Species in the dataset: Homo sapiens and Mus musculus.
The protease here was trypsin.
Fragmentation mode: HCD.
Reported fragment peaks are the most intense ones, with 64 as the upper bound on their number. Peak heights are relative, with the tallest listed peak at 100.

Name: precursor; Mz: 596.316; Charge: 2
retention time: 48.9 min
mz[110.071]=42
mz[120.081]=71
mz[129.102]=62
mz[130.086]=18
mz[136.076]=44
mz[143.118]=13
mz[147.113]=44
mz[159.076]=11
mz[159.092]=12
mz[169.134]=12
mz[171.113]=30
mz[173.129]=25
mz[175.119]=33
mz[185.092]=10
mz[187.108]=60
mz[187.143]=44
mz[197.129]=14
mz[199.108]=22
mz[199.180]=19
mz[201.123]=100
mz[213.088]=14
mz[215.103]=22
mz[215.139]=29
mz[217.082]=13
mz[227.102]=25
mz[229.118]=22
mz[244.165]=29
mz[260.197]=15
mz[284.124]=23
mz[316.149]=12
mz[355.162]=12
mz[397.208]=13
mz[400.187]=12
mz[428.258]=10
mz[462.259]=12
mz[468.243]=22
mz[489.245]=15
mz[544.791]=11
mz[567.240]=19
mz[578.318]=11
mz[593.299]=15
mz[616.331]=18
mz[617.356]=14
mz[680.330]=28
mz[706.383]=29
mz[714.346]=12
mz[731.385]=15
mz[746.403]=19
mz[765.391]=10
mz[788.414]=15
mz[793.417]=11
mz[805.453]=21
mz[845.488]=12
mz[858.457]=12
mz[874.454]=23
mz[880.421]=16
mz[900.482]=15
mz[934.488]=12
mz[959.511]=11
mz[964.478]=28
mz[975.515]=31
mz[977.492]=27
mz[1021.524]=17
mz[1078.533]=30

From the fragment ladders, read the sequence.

The precursor appears at m/z 596.316 with charge 2+; its neutral mass is 1190.617 Da.

The y series is read from the C-terminus and starts from water plus a proton (19.018):
y1 147.113: +128.095 = K
y2 260.197: +113.084 = L/I
y4 462.259: +202.062 = maybe A + M, or D + S; order not shown
y5 593.299: +131.040 = M
y6 706.383: +113.084 = L/I
y7 805.453: +99.070 = V
y8 934.488: +129.035 = E
y9 1021.524: +87.036 = S
y10 1078.533: +57.009 = G
Between the last y ion and the whole peptide (MH+): 113.09 = L/I

From these steps alone: LGSEVLM<gap 202.062>LK. Read L as L or I.

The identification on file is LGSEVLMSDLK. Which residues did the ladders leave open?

- SD: calculated 202.059, observed 202.062
Whole peptide: calculated 1190.622 Da, measured 1190.617.

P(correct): 0.99
Labelled peaks:
ion	m/z
y1-H2O	129.102
y1-NH3	130.086
a2	143.118
y1	147.113
b2	171.113
y2	260.197
y4	462.259
b5-H2O	468.243
y5	593.299
y6	706.383
y7-NH3	788.414
y7	805.453
y8	934.488
y9	1021.524
y10	1078.533